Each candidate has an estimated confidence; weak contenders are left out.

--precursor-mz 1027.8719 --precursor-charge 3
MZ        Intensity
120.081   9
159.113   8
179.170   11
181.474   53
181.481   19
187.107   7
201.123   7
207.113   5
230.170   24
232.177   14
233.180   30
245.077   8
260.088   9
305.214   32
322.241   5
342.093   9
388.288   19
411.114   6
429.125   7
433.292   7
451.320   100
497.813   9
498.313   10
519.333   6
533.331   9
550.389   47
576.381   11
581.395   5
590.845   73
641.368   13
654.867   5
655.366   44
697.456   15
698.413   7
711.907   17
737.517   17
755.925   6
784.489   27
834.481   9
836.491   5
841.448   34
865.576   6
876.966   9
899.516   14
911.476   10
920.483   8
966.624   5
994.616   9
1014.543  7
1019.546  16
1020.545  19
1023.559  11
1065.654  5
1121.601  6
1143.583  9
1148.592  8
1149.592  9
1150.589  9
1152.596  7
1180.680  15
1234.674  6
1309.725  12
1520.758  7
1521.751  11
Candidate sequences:
1. [+304.2071]-K[+304.2071]QEADELSGDASVEDDSFVK[+304.2071] | 99%
Modifications: a TMTpro tag on the N-terminus, a TMTpro tag on K1 and a TMTpro tag on K20; Elemental formula: C114[13C]21H216N26[15N]6O48; Theoretical neutral mass: 3080.5971 Da; Bonds covered: 17 of 19; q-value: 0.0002; From protein: SAFB-like transcription modulator (Sltm, Q8CH25); Protein positions: 86-105; Protein's organism: Mus musculus
Peak identities: 120.081 = imm(F), 159.113 = internal SV-CO, 187.107 = internal SV, 201.123 = internal LS, 245.077 = internal DE, 260.088 = internal SGD, 305.214 = whole tag, 433.292 = b2++, 451.320 = y1, 497.813 = b3++, 498.313 = b3++ 13C, 533.331 = b4++, 550.389 = y2, 590.845 = b5++, 655.366 = b6++, 697.456 = y3, 711.907 = b7++, 737.517 = b1, 784.489 = y4, 841.448 = b10++, 865.576 = b2, 876.966 = b11++, 899.516 = y5, 911.476 = b12-H2O++, 920.483 = b12++, 966.624 = a3, 994.616 = b3, 1014.543 = y6, 1065.654 = b4, 1143.583 = y7, 1180.680 = b5, 1309.725 = b6

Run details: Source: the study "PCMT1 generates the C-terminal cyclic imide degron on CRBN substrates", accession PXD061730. The study's record names Homo sapiens and Mus musculus. The sample: run type: fraction series; material: hippocampus; tmt channels: wild type and Crbn knockout mice (4 each); fraction: 10. The digestion used trypsin. Fragmentation: HCD; instrument: Orbitrap Eclipse.